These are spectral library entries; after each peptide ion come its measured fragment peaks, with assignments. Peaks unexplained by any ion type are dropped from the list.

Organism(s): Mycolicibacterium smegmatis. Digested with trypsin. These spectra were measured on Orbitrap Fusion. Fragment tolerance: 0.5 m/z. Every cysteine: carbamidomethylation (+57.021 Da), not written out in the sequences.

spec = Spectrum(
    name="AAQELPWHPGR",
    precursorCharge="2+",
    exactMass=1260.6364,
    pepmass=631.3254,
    peaks={143.14: (19, "b2"), 157.03: (6, "y1-H2O"), 159.06: (10, "immonium W"), 232.02: (7, "y2"), 243.19: (7, "a3"), 271.11: (18, "b3"), 329.19: (66, "y3"), 400.24: (13, "b4"), 466.21: (16, "y4"), 485.30: (13, "a5"), 652.35: (11, "y5"), 732.46: (7, "y6-NH3"), 749.39: (100, "y6"), 750.40: (47, "y6 M+1"), 991.53: (12, "y8"), 1119.62: (9, "y9")}
)
Estimated probability: 99%